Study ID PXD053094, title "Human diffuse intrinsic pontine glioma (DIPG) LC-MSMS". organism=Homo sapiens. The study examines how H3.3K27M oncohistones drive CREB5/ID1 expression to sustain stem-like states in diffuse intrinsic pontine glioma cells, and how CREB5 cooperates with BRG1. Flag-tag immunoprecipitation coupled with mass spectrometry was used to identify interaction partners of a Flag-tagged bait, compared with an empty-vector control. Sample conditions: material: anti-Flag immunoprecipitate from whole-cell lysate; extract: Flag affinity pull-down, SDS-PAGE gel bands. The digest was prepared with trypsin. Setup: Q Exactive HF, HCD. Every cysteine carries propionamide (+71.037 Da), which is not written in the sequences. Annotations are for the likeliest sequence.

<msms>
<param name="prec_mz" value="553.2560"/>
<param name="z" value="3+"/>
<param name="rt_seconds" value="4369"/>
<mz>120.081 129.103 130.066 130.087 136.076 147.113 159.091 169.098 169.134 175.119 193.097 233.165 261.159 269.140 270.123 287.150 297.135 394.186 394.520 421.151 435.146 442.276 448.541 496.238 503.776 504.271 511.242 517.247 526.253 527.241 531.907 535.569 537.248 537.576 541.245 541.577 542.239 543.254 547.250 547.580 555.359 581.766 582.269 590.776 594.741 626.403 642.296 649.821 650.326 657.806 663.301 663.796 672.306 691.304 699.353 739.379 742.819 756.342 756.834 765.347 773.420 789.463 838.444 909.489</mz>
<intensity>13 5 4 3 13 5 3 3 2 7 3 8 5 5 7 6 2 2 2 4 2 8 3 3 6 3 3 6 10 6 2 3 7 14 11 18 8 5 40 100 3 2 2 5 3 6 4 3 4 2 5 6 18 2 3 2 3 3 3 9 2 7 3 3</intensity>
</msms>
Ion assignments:
175.12 y1 +R
442.28 y4 +PLG
555.36 y5 +L
626.40 y6 +A
789.46 y7 +Y
590.78 y10(2+) +E(k)SH
394.19 y10(3+)
672.31 y11(2+) +Y
448.54 y11(3+)
765.35 y12(2+) +W
435.15 b6(2+)
909.49 y8-17
581.77 y10-18(2+)
582.27 y10-17(2+)
663.30 y11-18(2+)
663.80 y11-17(2+)
756.34 y12-18(2+)
756.83 y12-17(2+)
297.14 b2-18
287.15 a2
547.25 prec-18(3+)
547.58 prec-17(3+)
136.08 Imm-Y
159.09 Imm-W
394.52 y10(3+) iso1
Candidate: QWYESHYALPLGR, carrying a potassium ion in place of a proton (+37.956 Da) at an undetermined site, probability 90%
From protein: Small ribosomal subunit protein eS8 (RPS8, P62241)
Location: 111-123
Neutral mass: 1656.746 Da